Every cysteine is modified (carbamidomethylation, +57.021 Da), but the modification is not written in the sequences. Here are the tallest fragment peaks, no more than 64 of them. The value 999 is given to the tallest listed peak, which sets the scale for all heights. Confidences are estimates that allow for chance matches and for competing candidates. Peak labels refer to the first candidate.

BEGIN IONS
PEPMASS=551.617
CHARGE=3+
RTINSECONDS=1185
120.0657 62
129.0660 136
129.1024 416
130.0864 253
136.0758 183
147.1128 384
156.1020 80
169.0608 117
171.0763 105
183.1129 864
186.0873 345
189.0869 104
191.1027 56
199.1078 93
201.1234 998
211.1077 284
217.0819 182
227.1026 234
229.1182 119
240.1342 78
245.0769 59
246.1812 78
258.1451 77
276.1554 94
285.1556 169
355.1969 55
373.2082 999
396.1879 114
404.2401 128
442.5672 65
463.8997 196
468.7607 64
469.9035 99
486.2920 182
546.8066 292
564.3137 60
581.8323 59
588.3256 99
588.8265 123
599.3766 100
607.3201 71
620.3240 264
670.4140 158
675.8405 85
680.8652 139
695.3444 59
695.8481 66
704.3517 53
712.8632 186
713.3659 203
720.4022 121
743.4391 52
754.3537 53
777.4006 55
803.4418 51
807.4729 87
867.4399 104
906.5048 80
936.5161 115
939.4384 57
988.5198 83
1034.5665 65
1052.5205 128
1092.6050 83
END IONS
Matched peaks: y3 at 373.2082, a2 at 201.1234, y1-H2O at 129.1024, y1 at 147.1128, int(GQ) at 186.0873, y10 2+ at 546.8066, b2-H2O at 211.1077, y11 2+ at 620.3240, y1-NH3 at 130.0864, int(PE) at 227.1026, y13 2+ isotope at 713.3659, y13 2+ at 712.8632, y4 at 486.2920, int(VGQ) at 285.1556, y6 at 670.4140, y13-CH4SO 2+ at 680.8652, y7 2+ at 404.2401, y11-CH4SO 2+ isotope at 588.8265, b2 at 229.1182, y8 at 936.5161, b4-H2O at 396.1879, y5 at 599.3766, y11-CH4SO 2+ at 588.3256, y2 at 276.1554, int(PE-CO) at 199.1078, y7 at 807.4729, y12-NH3 2+ at 675.8405, y10 at 1092.6050, a3 at 258.1451, y8 2+ at 468.7607, y3-H2O at 355.1969, y13-NH3 2+ at 704.3517
Peptide: EVGQM(+15.99)GVEHALLPEK
ID confidence: 99%
PTMs: oxidation on M5
Cleavages seen: 11 of 14
Source protein: 3-isopropylmalate dehydratase large subunit (leuC, A3DHI4)
Position in protein: 96-110
Organism: Acetivibrio thermocellus
Observed mass: 1651.829 Da
Specificity: one end was not made by the enzyme

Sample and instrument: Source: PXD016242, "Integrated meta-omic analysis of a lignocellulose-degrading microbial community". Conditions of this sample: organism: SEM1b microbial consortium (Ruminiclostridium thermocellum, Coprothermobacter proteolyticus, Methanothermobacter thermautotrophicus and others); material: cells from culture; medium: spruce cellulose medium; time: 38 h. enzyme=trypsin. Spectra were recorded on Q Exactive using HCD fragmentation.